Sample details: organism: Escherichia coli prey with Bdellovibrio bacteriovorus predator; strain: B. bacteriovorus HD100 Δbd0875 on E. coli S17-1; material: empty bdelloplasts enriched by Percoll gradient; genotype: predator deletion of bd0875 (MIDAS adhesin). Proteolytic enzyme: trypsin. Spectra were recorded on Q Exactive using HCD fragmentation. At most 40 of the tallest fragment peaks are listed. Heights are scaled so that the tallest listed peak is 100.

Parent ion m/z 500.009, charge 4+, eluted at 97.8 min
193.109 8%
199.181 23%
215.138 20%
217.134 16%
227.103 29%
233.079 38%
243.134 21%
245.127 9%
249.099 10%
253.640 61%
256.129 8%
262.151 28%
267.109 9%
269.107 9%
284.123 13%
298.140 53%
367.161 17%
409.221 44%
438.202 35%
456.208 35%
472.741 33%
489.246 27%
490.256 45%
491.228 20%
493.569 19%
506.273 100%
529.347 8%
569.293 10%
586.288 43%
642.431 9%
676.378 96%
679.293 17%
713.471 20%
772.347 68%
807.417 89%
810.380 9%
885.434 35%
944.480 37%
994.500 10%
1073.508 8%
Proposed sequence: TGPEAILELEHMGLPFSR
Probability: 99%
Modified residues: none
Molecular formula: C89H141N23O27S
Share of listed intensity explained: 67%
Backbone bonds with an ion: 10 of 17
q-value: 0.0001
Fragment assignments:
mz,ion
215.138,int. LE-28
227.103,int. PE
243.134,int. LE
245.127,y2-17
249.099,int. EH-18
253.640,y4^2
256.129,b3
262.151,y2
267.109,int. EH
269.107,int. HM
284.123,int. GPE
298.140,int. PEA
367.161,b4-18
409.221,y3
438.202,b5-18
456.208,b5
472.741,y8^2
489.246,y4-17
506.273,y4
569.293,b6
676.378,y6
807.417,y7
944.480,y8
1073.508,y9